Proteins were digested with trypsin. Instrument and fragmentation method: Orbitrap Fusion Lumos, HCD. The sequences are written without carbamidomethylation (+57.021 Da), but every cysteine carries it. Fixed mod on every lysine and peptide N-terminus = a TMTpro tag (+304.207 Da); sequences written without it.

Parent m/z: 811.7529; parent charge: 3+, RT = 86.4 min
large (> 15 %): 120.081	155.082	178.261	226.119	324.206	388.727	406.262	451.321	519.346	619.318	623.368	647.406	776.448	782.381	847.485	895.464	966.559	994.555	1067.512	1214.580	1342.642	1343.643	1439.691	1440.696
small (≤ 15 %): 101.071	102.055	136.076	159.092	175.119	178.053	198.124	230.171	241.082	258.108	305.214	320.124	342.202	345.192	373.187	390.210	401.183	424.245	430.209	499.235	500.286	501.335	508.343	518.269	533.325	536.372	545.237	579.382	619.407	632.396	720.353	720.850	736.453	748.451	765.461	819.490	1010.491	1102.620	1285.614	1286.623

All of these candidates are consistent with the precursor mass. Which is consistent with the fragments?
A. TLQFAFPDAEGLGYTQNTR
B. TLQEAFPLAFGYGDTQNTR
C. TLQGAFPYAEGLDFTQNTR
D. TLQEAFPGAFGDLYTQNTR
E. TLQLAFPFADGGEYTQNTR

Answer: D
The b and y ion matches total 8 for A, 13 for B, 7 for C, 19 for D and 8 for E.

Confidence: very strong, 99%
Peaks accounted for:
Q immonium	101.071
E immonium	102.055
F immonium	120.081
Y immonium	136.076
int(PG)	155.082
y1	175.119
int(PGA)	226.119
int(QE)	258.108
cleaved tag	305.214
int(FGD)	320.124
y3-NH3	373.187
y3	390.210
b1	406.262
int(PGAFG)	430.209
b2-H2O	501.335
y4	518.269
b2	519.346
int(PGAFGD)	545.237
y5	619.318
a3	619.407
b3	647.406
y13^2	720.353
y13^2 iso1	720.850
a4	748.451
b4	776.448
y6	782.381
a5	819.490
b5	847.485
y7	895.464
a6	966.559
b6	994.555
y8	1010.491
y9	1067.512
y10	1214.580
y11	1285.614
y11 iso1	1286.623
y12	1342.642
y12 iso1	1343.643
y13	1439.691
y13 iso1	1440.696